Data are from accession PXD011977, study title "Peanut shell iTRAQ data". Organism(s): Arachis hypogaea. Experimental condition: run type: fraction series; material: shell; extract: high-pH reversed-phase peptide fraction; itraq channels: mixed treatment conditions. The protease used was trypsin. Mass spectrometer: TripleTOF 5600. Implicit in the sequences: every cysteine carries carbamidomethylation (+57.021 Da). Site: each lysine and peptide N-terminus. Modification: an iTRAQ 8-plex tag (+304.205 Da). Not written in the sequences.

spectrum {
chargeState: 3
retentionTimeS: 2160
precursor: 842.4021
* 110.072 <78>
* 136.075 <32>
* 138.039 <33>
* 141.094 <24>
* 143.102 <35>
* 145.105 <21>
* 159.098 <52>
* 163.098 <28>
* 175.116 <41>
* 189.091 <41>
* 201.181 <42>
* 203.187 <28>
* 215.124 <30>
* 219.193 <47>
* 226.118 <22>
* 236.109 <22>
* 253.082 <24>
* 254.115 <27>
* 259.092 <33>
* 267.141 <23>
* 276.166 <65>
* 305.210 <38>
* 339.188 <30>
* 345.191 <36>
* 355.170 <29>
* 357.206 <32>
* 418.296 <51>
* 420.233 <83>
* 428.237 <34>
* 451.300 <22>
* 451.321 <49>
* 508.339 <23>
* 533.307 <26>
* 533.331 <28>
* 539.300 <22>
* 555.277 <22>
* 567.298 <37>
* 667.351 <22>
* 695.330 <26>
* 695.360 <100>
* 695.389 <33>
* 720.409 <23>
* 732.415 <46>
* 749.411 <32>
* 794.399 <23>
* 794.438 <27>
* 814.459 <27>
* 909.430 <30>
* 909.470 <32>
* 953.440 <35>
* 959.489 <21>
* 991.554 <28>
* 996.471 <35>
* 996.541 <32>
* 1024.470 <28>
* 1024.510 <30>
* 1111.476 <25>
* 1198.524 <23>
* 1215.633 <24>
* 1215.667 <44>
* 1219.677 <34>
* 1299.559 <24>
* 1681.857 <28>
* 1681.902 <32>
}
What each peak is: 175.116 [y1 +R] | 276.166 [y2 +T] | 794.399 [y7] | 909.430 [y8 +N(deam)] | 1024.470 [y9 +D] | 1111.476 [y10 +S] | 1198.524 [y11 +S] | 1299.559 [y12 +T] | 420.233 [b1 +D] | 567.298 [b2 +F] | 695.360 [b3 +Q] | 345.191 [y6-H2O²⁺] | 539.300 [a2] | 667.351 [a3] | 305.210 [intact tag]
Sequence: DFQFPSSLTSSDN(deam)SAFVNTR
Confidence: tentative, 60%
Lower-ranked matches: DFQFPSSLTSSDNSAFVN(deam)TR - doubtful, 30%
From protein: SHSP domain-containing protein (Ahy_A03g011528, A0A445DR07)
Position in protein: 29-48
Species: Arachis hypogaea
Precursor neutral mass: 2524.184 Da